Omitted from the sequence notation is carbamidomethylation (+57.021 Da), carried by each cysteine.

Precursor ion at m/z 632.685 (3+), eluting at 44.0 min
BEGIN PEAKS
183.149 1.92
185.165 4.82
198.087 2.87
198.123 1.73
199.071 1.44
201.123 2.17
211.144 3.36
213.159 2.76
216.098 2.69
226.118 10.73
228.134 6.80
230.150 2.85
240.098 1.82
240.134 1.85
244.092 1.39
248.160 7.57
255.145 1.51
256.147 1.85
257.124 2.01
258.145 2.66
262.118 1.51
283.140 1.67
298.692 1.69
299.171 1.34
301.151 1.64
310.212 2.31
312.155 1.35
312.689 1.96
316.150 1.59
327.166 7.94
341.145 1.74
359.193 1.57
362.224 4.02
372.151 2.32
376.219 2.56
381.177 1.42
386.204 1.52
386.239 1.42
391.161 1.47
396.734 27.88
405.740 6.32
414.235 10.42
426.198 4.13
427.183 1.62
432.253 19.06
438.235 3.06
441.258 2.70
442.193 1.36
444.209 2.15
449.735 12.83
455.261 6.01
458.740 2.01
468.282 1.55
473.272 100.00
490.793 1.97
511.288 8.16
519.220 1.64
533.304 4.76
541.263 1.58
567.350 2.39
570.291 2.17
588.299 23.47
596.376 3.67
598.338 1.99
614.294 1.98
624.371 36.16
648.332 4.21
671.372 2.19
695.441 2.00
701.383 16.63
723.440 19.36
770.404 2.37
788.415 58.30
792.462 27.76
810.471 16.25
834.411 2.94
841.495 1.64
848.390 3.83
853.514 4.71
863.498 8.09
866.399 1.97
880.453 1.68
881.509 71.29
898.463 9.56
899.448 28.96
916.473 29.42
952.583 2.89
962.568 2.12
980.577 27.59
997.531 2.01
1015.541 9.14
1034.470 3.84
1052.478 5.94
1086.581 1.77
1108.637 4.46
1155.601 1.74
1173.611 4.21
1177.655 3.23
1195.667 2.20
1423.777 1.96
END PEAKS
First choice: KGDLPIVSAVQSLDPQTK (very strong)
Mods: none; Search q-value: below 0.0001
Matched peaks: 248.16 y2, 376.22 y3, 473.27 y4, 588.30 y5, 701.38 y6, 788.42 y7, 916.47 y8, 458.74 y8²⁺, 1015.54 y9, 1086.58 y10, 1173.61 y11, 301.15 b3, 414.24 b4, 511.29 b5, 256.15 b5²⁺, 624.37 b6, 312.69 b6²⁺, 723.44 b7, 362.22 b7²⁺, 810.47 b8, 405.74 b8²⁺, 881.51 b9, 441.26 b9²⁺, 980.58 b10, 490.79 b10²⁺, 1108.64 b11, 1195.67 b12, 598.34 b12²⁺, 1423.78 b14, 230.15 y2-H2O, 359.19 y3-NH3, 455.26 y4-H2O, 228.13 y4-H2O²⁺, 570.29 y5-H2O, 770.40 y7-H2O, 898.46 y8-H2O, 899.45 y8-NH3, 449.74 y8-H2O²⁺, 997.53 y9-H2O, 1155.60 y11-H2O, 283.14 b3-H2O, 792.46 b8-H2O, 396.73 b8-H2O²⁺, 863.50 b9-H2O, 432.25 b9-H2O²⁺, 962.57 b10-H2O, 1177.66 b12-H2O, 386.24 a4, 596.38 a6, 695.44 a7, 853.51 a9, 952.58 a10, 183.15 int. LP-CO, 185.17 int. IV-CO, 198.09 int. QS-H2O, 198.12 int. PQ-CO, 201.12 int. SL, 211.14 int. LP, 213.16 int. IV, 216.10 int. QS, 226.12 int. PQ, 240.13 int. VSA-H2O, 258.15 int. VSA, 299.17 int. AVQ, 310.21 int. PIV, 316.15 int. SLD, 327.17 int. PQT, 341.15 int. DPQ, 386.20 int. SAVQ, 442.19 int. DPQT, 444.21 int. QSLD, 468.28 int. PIVSA, 567.35 int. PIVSAV

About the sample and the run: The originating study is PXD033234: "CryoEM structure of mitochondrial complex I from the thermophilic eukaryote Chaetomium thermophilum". In terms of species, the sample is from Thermochaetoides thermophila. Conditions of this sample: material: purified mitochondrial complex I. The peptides result from digestion with trypsin. Measured on Orbitrap Fusion Lumos (HCD).